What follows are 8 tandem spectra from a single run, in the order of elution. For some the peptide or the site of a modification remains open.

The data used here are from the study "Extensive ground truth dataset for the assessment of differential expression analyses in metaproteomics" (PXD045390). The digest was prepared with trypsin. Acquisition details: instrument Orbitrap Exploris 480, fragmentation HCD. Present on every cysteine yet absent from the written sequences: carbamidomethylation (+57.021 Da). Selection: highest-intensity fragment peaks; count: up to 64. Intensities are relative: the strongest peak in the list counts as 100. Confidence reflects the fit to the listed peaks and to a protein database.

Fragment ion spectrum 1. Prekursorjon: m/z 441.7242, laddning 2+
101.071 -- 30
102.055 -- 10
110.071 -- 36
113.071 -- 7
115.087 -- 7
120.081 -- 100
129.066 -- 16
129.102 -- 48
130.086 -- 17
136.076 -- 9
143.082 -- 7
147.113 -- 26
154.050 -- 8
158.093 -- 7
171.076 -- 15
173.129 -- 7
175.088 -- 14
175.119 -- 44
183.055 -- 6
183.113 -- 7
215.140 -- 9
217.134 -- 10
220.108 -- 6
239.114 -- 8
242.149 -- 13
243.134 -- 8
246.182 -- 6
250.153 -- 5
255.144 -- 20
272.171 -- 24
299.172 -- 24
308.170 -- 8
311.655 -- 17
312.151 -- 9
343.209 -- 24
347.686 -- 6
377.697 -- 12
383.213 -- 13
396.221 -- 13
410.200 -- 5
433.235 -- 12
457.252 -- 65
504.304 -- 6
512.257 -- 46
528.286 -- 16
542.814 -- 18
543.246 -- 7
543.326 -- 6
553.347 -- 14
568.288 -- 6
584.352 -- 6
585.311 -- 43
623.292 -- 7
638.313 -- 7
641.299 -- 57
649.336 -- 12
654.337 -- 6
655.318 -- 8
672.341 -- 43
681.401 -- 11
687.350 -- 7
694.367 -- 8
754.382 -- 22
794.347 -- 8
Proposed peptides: unassigned
Observed mass: 881.434 Da

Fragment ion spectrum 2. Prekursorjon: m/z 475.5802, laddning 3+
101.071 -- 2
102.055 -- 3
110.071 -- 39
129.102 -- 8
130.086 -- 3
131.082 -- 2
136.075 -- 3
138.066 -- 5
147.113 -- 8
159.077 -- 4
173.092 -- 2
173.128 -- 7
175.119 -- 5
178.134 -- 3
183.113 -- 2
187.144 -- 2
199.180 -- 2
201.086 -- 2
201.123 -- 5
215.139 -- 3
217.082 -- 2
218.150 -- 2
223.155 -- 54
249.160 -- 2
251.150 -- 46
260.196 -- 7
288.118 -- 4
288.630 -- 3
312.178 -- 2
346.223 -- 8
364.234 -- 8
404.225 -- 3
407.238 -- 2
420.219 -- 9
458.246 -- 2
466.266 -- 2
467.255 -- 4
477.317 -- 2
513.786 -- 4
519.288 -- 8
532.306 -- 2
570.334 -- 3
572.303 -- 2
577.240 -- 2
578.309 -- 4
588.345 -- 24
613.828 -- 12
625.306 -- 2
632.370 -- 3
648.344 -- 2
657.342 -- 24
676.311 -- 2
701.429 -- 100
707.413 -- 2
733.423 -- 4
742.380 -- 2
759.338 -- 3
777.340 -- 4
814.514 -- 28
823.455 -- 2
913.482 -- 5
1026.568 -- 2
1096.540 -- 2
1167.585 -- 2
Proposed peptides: no peptide assigned
Observed mass: 1423.719 Da

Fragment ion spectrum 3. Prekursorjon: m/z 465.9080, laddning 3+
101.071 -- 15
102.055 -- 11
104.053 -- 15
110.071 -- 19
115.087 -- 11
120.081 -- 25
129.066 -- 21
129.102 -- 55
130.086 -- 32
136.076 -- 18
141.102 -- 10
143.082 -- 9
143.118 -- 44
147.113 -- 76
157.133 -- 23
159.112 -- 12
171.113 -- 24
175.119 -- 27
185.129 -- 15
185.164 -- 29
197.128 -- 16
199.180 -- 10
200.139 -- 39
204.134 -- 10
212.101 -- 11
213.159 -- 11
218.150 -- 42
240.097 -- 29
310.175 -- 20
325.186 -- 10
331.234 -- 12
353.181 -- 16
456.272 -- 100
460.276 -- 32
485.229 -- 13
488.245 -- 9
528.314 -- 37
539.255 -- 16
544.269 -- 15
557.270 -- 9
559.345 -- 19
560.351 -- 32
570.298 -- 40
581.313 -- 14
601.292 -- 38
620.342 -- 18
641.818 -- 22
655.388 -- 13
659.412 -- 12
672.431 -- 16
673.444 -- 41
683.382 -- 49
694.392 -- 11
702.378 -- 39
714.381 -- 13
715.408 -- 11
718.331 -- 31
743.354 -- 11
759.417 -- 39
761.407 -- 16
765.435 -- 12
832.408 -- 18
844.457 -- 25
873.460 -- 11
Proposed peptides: {"LAELHADEGDVVK": "90%"}
Calculated mass: 1394.7042 Da | Backbone bonds with an ion: 6 of 12 | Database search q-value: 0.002 | Observed mass: 1394.702 Da
Peak identities:
| m/z | ion |
|---|---|
| 147.11 | y1 |
| 129.10 | y1-H2O |
| 130.09 | y1-NH3 |
| 460.28 | y4 |
| 157.13 | a2 |
| 641.82 | y12++ |
| 110.07 | immonium H |
| 832.41 | y8 |
| 185.13 | b2 |
| 485.23 | y9++ |
| 743.35 | y7-H2O |
| 102.06 | immonium E |

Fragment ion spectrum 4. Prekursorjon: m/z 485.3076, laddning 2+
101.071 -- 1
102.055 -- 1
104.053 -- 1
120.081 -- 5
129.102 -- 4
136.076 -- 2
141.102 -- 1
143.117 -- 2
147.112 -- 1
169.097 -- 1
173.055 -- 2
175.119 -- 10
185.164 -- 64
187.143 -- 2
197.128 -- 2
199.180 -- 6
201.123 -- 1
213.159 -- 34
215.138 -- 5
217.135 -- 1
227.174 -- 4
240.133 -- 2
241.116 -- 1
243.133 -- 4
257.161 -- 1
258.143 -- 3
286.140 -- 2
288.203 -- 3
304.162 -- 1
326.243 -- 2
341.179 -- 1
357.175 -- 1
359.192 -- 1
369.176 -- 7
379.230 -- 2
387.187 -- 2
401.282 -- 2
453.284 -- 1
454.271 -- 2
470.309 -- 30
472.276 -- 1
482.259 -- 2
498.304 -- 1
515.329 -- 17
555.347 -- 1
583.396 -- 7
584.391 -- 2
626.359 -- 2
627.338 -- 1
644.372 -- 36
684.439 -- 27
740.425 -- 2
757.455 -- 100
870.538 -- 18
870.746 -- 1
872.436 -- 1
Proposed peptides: {"VLLENLLR": "98%"}
Calculated mass: 968.6019 Da | Backbone bonds with an ion: 7 of 7 | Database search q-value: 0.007 | Observed mass: 968.601 Da
Peak identities:
| m/z | ion |
|---|---|
| 757.46 | y6 |
| 185.16 | a2 |
| 644.37 | y5 |
| 213.16 | b2 |
| 870.54 | y7 |
| 515.33 | y4 |
| 175.12 | y1 |
| 199.18 | int. LL-CO |
| 215.14 | int. LE-CO |
| 243.13 | int. LE |
| 227.17 | int. LL |
| 288.20 | y2 |
| 379.23 | y6++ |
| 401.28 | y3 |
| 626.36 | y5-H2O |
| 740.43 | y6-NH3 |
| 326.24 | b3 |
| 357.18 | int. LEN |
| 102.06 | immonium E |
| 627.34 | y5-NH3 |
| 498.30 | y4-NH3 |
Another precursor seems to contribute: DGITIPVVR, 2+, precursor 485.29. Ions: b2 173.06, b3 286.14, b4 387.19, y4 470.31, y6 684.44

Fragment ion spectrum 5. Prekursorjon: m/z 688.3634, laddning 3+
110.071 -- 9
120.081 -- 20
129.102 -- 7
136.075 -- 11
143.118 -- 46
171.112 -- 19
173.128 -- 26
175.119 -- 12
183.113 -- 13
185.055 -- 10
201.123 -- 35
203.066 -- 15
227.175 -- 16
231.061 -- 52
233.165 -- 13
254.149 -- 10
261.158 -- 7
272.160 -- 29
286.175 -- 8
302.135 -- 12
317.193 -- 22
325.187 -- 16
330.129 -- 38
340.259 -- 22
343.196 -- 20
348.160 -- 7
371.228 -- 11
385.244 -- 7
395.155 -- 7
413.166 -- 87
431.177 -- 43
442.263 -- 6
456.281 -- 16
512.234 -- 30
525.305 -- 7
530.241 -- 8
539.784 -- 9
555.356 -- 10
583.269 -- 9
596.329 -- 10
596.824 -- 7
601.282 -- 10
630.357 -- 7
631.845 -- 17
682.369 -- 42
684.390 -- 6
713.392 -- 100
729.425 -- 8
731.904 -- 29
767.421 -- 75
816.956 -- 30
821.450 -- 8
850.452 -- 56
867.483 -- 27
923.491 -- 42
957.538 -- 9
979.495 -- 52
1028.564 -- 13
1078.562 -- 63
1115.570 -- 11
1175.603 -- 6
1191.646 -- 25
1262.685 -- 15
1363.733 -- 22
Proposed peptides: {"LNYPEAIALVSDFVVEGAR": "55%"}
Observed mass: 2062.068 Da
Peak identities:
| m/z | ion |
|---|---|
| 1078.56 | y10 |
| 979.50 | y9 |
| 682.37 | precursor-H2O+++ |
| 1191.65 | y11 |
| 120.08 | immonium F |
| 631.85 | y12++ |
| 1262.69 | y12 |
| 175.12 | y1 |
| 136.08 | immonium Y |
| 596.33 | y11++ |
| 539.78 | y10++ |
| 630.36 | y6 |

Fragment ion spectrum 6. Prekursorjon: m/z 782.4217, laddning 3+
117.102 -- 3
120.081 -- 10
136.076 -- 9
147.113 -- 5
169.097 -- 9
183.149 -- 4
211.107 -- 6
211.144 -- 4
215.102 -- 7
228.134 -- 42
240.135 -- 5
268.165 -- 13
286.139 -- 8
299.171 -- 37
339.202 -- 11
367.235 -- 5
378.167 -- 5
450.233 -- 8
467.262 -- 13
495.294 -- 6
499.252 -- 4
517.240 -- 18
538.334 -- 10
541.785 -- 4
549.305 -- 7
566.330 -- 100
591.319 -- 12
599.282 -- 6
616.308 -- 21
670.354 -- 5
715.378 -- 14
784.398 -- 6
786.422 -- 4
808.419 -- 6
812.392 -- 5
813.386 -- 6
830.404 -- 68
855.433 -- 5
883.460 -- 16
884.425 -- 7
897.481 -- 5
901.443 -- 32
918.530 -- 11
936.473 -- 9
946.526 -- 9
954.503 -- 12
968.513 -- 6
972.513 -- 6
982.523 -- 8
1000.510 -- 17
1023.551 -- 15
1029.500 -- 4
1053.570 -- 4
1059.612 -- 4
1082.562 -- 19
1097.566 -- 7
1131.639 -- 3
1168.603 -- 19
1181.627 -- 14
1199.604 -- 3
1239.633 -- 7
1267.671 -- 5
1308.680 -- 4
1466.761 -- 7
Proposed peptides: no peptide assigned
Observed mass: 2344.243 Da

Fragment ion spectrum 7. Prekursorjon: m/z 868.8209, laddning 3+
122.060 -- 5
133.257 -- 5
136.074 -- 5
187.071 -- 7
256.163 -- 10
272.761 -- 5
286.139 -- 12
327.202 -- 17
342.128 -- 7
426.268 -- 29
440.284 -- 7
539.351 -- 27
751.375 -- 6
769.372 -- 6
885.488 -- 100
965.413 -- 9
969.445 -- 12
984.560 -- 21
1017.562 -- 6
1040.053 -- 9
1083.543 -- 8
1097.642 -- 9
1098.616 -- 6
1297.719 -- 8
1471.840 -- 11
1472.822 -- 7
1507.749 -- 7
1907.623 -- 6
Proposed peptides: {"AALAVLPEDAGVTVAELVPSVVAWAR": "90%"}
Calculated mass: 2603.4323 Da | Backbone bonds with an ion: 8 of 25 | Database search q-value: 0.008 | Observed mass: 2603.441 Da
Peak identities:
| m/z | ion |
|---|---|
| 885.49 | y8 |
| 426.27 | b5 |
| 539.35 | b6 |
| 984.56 | y9 |
| 327.20 | b4 |
| 256.16 | b3 |
| 1097.64 | y10 |
| 1297.72 | y12 |
| 342.13 | int. PED |
| 187.07 | int. DA |

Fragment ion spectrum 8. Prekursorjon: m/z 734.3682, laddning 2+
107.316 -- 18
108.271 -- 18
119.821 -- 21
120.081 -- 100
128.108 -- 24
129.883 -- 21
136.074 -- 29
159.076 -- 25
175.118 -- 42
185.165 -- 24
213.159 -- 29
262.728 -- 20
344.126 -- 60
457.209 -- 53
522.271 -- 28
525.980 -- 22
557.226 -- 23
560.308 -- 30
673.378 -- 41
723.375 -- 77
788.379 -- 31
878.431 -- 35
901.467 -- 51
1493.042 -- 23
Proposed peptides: none found
Observed mass: 1466.722 Da